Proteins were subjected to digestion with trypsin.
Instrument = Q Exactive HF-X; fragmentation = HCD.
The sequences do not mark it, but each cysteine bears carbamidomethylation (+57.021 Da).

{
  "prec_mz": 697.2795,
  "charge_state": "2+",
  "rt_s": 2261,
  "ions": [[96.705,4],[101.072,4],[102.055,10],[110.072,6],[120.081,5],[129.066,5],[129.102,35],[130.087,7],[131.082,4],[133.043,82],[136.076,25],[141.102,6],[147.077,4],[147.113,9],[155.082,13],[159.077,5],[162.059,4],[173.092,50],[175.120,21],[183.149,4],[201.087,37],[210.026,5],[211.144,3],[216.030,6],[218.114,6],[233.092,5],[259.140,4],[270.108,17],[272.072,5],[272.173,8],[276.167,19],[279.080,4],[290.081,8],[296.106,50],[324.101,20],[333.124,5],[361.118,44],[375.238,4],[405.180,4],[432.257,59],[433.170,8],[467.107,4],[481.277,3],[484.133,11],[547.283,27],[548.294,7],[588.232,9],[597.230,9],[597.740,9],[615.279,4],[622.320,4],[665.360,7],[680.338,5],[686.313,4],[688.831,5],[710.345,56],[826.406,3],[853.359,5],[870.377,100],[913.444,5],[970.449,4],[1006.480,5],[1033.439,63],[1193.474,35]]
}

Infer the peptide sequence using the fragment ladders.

The precursor sits at m/z 697.2795 with charge 2+, so the neutral mass is 1392.544 Da.

Take water plus a proton (19.018) as the start and read the y series from the C-terminus:
y1 175.120: +156.102 = R
y2 276.167: +101.047 = T
y3 375.238: +99.071 = V
y4 432.257: +57.019 = G
y5 547.283: +115.026 = D
y6 710.345: +163.062 = Y
y7 870.377: +160.032 = C(+57.02)
y8 1033.439: +163.062 = Y
y9 1193.474: +160.035 = C(+57.02)
Intact peptide (MH+) less the final y ion: 200.08 = possibly A + E

Take a proton (1.007) as the start and read the b series from the N-terminus:
b2 201.087: +200.080 = possibly A + E
b3 361.118: +160.031 = C(+57.02)

Putting the steps together: <200.080>CYCYDGVTR. This is not a full sequence.

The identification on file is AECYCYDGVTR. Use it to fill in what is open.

The gap of 200.080 is AE, calculated 200.080.
The whole peptide comes to 1392.544 Da, against 1392.544 measured.

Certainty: 0.99
Peak labels: 102.06 [E immonium] | 133.04 [C(cam) immonium] | 136.08 [Y immonium] | 173.09 [a2] | 175.12 [y1] | 201.09 [b2] | 259.14 [y2-NH3] | 272.07 [internal EC-H2O] | 276.17 [y2] | 290.08 [internal EC] | 296.11 [internal CY-CO] | 324.10 [internal CY] | 333.12 [a3] | 361.12 [b3] | 375.24 [y3] | 432.26 [y4] | 484.13 [internal CYC] | 547.28 [y5] | 588.23 [y9-H2O 2+] | 710.35 [y6] | 853.36 [y7-NH3] | 870.38 [y7] | 1033.44 [y8] | 1193.47 [y9]